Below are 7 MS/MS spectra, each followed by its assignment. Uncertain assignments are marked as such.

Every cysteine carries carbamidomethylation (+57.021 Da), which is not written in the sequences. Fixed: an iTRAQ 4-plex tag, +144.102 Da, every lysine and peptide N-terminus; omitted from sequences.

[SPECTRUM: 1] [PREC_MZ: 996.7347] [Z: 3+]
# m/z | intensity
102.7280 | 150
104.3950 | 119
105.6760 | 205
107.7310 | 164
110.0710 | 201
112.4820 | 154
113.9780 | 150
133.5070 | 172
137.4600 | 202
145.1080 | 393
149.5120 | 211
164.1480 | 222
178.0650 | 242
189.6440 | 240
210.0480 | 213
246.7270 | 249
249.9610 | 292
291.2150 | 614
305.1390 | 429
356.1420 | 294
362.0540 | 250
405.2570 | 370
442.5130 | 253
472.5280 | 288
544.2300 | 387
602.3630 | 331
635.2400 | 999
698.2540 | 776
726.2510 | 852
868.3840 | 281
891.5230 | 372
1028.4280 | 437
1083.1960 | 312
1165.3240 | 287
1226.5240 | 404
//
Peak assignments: b4 = 726.2510 | a4 = 698.2540 | y1 = 291.2150 | y7 = 1028.4280 | b1 = 305.1390 | y9 = 1226.5240 | tag ion = 145.1080 | y2 = 405.2570 | y6 = 868.3840
Ranking:
- CTCCPQPPPCCAQPTCCSSENK at M+1: 85%

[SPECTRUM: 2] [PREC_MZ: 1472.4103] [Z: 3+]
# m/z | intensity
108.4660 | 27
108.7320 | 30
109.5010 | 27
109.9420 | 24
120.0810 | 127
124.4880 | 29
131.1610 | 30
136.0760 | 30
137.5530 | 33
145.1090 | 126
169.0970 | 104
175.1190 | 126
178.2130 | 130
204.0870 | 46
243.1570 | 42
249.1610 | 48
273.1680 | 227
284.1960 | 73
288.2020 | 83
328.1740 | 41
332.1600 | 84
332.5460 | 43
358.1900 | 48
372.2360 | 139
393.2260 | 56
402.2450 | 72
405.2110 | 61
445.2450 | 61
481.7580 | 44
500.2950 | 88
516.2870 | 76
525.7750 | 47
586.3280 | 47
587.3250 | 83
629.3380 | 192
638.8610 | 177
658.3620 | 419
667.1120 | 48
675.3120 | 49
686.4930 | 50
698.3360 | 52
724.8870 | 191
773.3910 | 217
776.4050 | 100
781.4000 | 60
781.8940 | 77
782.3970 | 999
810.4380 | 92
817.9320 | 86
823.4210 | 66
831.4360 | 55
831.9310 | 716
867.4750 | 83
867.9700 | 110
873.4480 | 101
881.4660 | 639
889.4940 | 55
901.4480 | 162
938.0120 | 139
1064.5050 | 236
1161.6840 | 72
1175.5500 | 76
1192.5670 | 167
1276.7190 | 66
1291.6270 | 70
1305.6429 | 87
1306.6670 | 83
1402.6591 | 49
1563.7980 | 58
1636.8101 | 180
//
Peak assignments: b11²⁺ = 782.3970 | b12²⁺ = 831.9310 | b13²⁺ = 881.4660 | y6 = 658.3620 | y9 = 1064.5050 | b1 = 273.1680 | y7 = 773.3910 | b4 = 629.3380 | b10²⁺ = 724.8870 | y14 = 1636.8101 | b8²⁺ = 638.8610 | y10 = 1192.5670 | y8 = 901.4480 | b14²⁺ = 938.0120 | b2 = 372.2360 | imm F = 120.0810 | y1 = 175.1190 | tag ion = 145.1090 | int PA = 169.0970 | b5 = 776.4050 | b3 = 500.2950 | y11 = 1305.6429 | int PAY = 332.1600 | y5 = 587.3250 | y2 = 288.2020 | y4 = 516.2870 | y10-NH3 = 1175.5500 | int IIG = 284.1960 | y3 = 402.2450 | b7 = 1161.6840 | b12-NH3²⁺ = 823.4210 | b8 = 1276.7190 | int PAYL = 445.2450 | int YLQ = 405.2110 | b11 = 1563.7980 | b6 = 889.4940 | imm Y = 136.0760
Ranking:
- QVQEFLKDGDDVVIIGLFQGDGDPAYLQYQDAANNLR at M+2: 85%
- QVQEFLKDGDDVVIIGLFQ[Deamidated]GDGDPAYLQYQDAANNLR at M+1: 10%
A deamidated peptide is hard to tell from a heavier isotope of the unmodified one.

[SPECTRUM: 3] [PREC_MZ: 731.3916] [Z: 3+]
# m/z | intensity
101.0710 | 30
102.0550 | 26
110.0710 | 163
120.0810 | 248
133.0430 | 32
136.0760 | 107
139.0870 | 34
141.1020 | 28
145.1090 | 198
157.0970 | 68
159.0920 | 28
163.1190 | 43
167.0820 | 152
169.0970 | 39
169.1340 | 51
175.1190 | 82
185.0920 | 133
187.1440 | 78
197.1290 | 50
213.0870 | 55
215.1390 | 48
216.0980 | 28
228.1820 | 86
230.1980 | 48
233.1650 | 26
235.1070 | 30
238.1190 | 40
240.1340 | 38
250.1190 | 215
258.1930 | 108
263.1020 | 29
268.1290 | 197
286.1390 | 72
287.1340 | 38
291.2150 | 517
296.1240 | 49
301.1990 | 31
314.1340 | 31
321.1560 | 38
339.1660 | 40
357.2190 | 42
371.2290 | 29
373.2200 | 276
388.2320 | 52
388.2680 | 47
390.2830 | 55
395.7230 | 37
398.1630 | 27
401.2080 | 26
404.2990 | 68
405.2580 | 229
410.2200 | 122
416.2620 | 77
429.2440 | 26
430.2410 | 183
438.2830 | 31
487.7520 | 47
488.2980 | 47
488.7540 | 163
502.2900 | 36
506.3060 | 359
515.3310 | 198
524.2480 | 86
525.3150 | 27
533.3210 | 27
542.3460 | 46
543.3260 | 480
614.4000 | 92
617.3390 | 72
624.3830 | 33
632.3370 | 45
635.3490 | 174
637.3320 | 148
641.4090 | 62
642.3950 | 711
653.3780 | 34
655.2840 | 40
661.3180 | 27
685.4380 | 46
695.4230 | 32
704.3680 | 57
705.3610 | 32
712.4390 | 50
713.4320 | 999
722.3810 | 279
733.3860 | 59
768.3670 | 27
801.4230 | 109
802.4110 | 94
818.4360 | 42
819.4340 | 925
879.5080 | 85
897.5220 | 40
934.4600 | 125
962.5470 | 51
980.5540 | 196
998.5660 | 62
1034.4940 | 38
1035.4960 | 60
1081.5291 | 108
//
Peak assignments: b6 = 713.4320 | y6 = 819.4340 | b5 = 642.3950 | y1 = 291.2150 | b4 = 543.3260 | y3 = 506.3060 | y5 = 722.3810 | b2 = 373.2200 | imm F = 120.0810 | y2 = 405.2580 | a4 = 515.3310 | tag ion = 145.1090 | b9-H2O = 980.5540 | b3 = 430.2410 | y4 = 635.3490 | int PS-H2O = 167.0820 | int PS = 185.0920 | y7 = 934.4600 | y6²⁺ = 410.2200 | y6-H2O = 801.4230 | b1 = 258.1930 | y8 = 1081.5291 | y6-NH3 = 802.4110 | a5 = 614.4000 | b8-H2O = 879.5080 | int TI-CO = 187.1440 | int N[Deamidated]GI = 286.1390 | y4-H2O = 617.3390 | int PS-CO = 157.0970 | b9 = 998.5660 | y5-H2O = 704.3680 | int DP = 213.0870 | y2-NH3 = 388.2320 | int TI-H2O = 197.1290 | int PSE-H2O = 296.1240 | a1 = 230.1980 | int TI = 215.1390 | y3-H2O = 488.2980 | a6 = 685.4380 | b8 = 897.5220 | int AP = 169.0970 | b5-H2O = 624.3830 | y5-NH3 = 705.3610 | b6-H2O = 695.4230 | int PSE = 314.1340 | int FD-CO = 235.1070 | int FD = 263.1020 | int TN = 216.0980 | int AP-CO = 141.1020 | b4-H2O = 525.3150 | int PSTIFD = 661.3180 | imm E = 102.0550
Ranking:
- IN[Deamidated]GIVAPSTIFDPSETNK: 99%

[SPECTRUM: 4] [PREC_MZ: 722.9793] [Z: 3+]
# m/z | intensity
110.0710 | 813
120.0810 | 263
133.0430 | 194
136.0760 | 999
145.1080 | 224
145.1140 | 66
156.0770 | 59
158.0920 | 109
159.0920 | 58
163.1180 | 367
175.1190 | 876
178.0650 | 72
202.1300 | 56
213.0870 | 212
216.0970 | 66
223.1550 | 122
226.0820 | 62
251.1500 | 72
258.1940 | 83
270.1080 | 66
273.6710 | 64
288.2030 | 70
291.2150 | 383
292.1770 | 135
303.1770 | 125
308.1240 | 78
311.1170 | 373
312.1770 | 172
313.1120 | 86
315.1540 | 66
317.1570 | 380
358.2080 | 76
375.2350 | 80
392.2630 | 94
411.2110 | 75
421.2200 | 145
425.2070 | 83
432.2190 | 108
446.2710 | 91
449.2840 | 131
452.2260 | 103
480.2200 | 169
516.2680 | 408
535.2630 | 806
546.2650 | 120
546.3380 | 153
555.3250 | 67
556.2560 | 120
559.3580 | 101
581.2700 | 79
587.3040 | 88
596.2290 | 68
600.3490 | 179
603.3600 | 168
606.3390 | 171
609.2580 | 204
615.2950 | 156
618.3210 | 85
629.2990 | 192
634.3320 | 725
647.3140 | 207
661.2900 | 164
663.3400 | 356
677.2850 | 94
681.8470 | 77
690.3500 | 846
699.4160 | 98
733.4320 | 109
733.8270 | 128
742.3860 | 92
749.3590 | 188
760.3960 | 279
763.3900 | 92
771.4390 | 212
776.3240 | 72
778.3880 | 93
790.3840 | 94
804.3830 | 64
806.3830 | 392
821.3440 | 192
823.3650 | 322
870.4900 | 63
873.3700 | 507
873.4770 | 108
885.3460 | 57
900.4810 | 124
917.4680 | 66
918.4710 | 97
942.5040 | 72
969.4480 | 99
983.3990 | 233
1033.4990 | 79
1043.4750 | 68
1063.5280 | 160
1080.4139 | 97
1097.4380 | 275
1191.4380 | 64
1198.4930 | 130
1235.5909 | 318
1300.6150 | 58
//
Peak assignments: imm Y = 136.0760 | y1 = 175.1190 | imm H = 110.0710 | b3 = 535.2630 | b4 = 634.3320 | y4 = 516.2680 | b6 = 806.3830 | y5 = 663.3400 | y6 = 823.3650 | y8 = 1097.4380 | imm F = 120.0810 | y7 = 983.3990 | tag ion = 145.1080 | imm C(cam) = 133.0430 | b5 = 749.3590 | y2 = 312.1770 | a4 = 606.3390 | b2 = 421.2200 | b1 = 292.1770 | y9 = 1198.4930 | y1-NH3 = 158.0920 | b7 = 969.4480 | y8-NH3 = 1080.4139 | a6 = 778.3880 | int TN = 216.0970
Ranking:
- FENVN[Deamidated]GYTNCCFGFHR: 99%

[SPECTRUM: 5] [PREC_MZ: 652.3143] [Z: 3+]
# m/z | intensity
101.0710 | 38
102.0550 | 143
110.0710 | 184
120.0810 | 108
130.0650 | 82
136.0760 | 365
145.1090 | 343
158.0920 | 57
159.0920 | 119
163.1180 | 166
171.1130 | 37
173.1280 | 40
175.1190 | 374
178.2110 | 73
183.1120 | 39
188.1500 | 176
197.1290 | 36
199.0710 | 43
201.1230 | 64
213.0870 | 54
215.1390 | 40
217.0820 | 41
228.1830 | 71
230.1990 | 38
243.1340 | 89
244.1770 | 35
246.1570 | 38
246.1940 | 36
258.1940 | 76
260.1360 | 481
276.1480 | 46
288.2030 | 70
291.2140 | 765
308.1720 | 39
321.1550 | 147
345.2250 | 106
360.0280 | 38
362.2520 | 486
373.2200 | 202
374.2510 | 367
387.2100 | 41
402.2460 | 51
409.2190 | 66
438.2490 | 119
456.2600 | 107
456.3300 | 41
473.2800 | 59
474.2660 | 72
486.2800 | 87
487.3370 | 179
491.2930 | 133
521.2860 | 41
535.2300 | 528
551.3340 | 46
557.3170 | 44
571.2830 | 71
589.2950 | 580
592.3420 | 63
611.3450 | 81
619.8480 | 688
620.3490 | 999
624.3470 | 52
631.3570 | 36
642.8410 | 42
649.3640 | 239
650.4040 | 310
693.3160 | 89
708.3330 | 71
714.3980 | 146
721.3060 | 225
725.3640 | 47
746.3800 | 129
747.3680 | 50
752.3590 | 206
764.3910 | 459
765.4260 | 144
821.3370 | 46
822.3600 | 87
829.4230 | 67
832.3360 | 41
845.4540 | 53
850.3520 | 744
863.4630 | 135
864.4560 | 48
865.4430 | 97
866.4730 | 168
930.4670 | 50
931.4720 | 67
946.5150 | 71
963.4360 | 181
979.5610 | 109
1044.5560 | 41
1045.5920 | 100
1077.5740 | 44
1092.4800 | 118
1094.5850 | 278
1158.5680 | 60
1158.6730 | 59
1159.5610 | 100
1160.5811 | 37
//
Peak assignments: y1 = 291.2140 | b6 = 850.3520 | b4 = 535.2300 | y2 = 362.2520 | y6 = 764.3910 | tag ion = 145.1090 | y5 = 649.3640 | b5 = 721.3060 | b7 = 963.4360 | imm E = 102.0550 | y7 = 863.4630 | y3 = 491.2930 | y6-H2O = 746.3800 | imm W = 159.0920 | b8 = 1092.4800 | y2-NH3 = 345.2250 | a5 = 693.3160 | a6 = 822.3600 | y3-NH3 = 474.2660 | y4 = 592.3420 | y3-H2O = 473.2800 | y7-H2O = 845.4540 | y6-NH3 = 747.3680 | b1 = 276.1480 | b6-H2O = 832.3360 | y5-H2O = 631.3570
Ranking:
- MSGDWELEVN[Deamidated]GTEAK: 99%

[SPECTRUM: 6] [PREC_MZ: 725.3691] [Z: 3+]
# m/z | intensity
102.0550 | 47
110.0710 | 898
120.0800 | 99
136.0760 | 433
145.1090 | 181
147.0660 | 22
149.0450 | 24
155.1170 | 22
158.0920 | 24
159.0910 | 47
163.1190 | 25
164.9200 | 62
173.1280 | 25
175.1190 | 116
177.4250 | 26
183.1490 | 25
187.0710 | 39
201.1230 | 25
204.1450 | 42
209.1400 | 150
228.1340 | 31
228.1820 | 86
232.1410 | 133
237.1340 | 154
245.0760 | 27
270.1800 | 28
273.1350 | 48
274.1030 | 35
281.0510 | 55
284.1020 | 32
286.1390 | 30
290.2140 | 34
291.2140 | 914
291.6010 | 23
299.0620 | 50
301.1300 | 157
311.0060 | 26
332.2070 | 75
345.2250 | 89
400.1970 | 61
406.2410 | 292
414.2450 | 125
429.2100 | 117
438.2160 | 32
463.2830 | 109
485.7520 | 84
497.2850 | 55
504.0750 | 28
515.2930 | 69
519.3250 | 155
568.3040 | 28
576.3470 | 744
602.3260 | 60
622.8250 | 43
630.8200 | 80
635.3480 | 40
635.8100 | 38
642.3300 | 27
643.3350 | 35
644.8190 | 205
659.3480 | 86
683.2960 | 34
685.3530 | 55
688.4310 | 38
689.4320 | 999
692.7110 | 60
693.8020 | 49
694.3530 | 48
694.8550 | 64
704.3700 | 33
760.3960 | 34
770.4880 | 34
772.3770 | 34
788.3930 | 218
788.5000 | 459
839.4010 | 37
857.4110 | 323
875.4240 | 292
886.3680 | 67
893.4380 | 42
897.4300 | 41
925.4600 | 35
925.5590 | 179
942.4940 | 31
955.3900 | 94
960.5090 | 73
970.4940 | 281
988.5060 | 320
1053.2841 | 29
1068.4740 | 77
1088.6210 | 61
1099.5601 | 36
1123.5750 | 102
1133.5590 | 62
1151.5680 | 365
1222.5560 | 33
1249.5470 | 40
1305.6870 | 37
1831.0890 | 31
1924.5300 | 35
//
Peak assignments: y5 = 689.4320 | y1 = 291.2140 | imm H = 110.0710 | y4 = 576.3470 | y6 = 788.5000 | imm Y = 136.0760 | b10-H3PO4 = 1151.5680 | b9-H3PO4 = 988.5060 | y2 = 406.2410 | b8-H3PO4 = 875.4240 | b7-H3PO4 = 788.3930 | b11-H3PO4²⁺ = 644.8190 | tag ion = 145.1090 | y7 = 925.5590 | int YH = 301.1300 | y3 = 519.3250 | int HV = 237.1340 | int HV-CO = 209.1400 | b1 = 232.1410 | b3-H3PO4 = 414.2450 | y7²⁺ = 463.2830 | b8-H2O = 955.3900 | b2 = 345.2250 | b6-H3PO4 = 659.3480 | b9-H2O = 1068.4740 | b4-H3PO4 = 515.2930 | b7 = 886.3680 | b12-H3PO4²⁺ M+1 = 694.8550 | y8 = 1088.6210 | int YHV = 400.1970 | b5-H3PO4 = 602.3260 | prec-H3PO4³⁺ = 692.7110 | b11²⁺ = 693.8020 | b12-H3PO4²⁺ = 694.3530 | int YH-CO = 273.1350 | imm E = 102.0550 | a1 = 204.1450 | b10 = 1249.5470 | int GE = 187.0710 | int SGE = 274.1030 | y6-H2O = 770.4880 | int GLD = 286.1390 | int VLG = 270.1800 | int SL = 201.1230 | int SL-CO = 173.1280
Ranking:
- SLS[Phospho]TSGESLYHVLGLDK: 80%
- SLSTS[Phospho]GESLYHVLGLDK: 10%
- SLST[Phospho]SGESLYHVLGLDK: 10%
Same sequence; the site is what is uncertain.

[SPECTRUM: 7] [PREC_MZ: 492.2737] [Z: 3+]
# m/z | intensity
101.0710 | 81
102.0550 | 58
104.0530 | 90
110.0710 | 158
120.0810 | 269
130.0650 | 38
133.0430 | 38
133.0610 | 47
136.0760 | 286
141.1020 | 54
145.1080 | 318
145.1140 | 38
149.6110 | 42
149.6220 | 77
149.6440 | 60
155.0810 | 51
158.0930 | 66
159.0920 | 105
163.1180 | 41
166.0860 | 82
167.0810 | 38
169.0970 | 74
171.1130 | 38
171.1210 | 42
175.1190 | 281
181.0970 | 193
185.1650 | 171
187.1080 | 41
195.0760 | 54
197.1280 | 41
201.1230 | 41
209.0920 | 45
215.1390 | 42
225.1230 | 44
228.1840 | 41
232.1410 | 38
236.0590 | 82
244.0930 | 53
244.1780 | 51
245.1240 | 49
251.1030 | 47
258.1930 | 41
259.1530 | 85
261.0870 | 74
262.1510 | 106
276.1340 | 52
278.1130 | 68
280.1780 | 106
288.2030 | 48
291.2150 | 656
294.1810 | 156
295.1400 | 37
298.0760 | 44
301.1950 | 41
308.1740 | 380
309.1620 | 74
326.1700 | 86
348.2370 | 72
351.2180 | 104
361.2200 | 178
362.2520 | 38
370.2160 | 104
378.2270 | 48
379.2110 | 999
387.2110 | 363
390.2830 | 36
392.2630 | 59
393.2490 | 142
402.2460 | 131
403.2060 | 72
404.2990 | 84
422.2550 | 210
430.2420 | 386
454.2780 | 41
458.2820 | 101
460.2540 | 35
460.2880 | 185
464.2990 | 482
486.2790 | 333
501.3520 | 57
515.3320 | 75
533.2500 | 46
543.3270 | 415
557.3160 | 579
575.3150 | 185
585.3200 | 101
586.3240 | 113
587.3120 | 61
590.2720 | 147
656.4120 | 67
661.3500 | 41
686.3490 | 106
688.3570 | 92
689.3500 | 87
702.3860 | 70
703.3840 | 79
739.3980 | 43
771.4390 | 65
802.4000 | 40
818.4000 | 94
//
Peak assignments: b4 = 543.3270 | b3 = 430.2420 | tag ion = 145.1080 | y1 = 175.1190 | y5 = 575.3150 | y4 = 460.2880 | y3 = 361.2200 | a3 = 402.2460 | y6-NH3 = 686.3490 | y2 = 262.1510 | y7 = 818.4000 | imm Q = 101.0710 | a4 = 515.3320 | b5 = 656.4120 | y1-NH3 = 158.0930 | b6 = 771.4390 | y10²⁺ = 587.3120 | imm E = 102.0550 | b1 = 244.1780 | y2-NH3 = 245.1240
Ranking:
- VGELLDQDVVSR at M+1: 99%

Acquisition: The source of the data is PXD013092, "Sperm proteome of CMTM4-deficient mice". Sample origin: Mus musculus. Sample conditions: material: sperm; itraq mix: Cmtm4 knockout and wild type. Proteolysis was carried out with trypsin. Mass spectrometer: Q Exactive.